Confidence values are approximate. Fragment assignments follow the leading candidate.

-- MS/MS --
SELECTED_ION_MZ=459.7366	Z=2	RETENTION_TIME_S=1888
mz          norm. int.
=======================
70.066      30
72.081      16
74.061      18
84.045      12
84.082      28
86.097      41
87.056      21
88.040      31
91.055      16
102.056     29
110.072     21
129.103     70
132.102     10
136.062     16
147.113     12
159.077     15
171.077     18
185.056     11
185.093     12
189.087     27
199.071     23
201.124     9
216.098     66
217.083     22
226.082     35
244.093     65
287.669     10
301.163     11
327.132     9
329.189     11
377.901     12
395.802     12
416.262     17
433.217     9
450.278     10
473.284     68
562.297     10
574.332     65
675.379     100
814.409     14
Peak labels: 74.061 imm(T), 84.045 imm(E-H2O), 86.097 imm(L/I), 87.056 a(1), 102.056 imm(E), 132.102 y(1), 159.077 internal TG, 216.098 a(2), 226.082 b(2)-H2O, 244.093 b(2), 287.669 y(6) 2+, 327.132 b(3)-H2O, 329.189 y(7)-H2O 2+, 416.262 y(4), 473.284 y(5), 574.332 y(6), 675.379 y(7)
Best candidate: NETTGGARL (99%)
Elemental formula: C36H63N13O15
Calculated monoisotopic mass: 917.4567 Da
Mass error: +2.2 ppm
Cleavages seen: 5 of 8
Protein: Adhesion G-protein coupled receptor V1 (ADGRV1, Q8WXG9)
Position in protein: 2207-2215
Observed mass: 917.459 Da
Residues whose order the peaks leave open: N1-E2, G6-R8

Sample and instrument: Sample source (organism): Homo sapiens. The sample: strain: HAP1; material: cultured cells; extract: HLA class I immunopeptides (W6/32 immunoprecipitation). Peptides analyzed as is, no protease digest. Note that the data were acquired on Q Exactive HF with HCD fragmentation.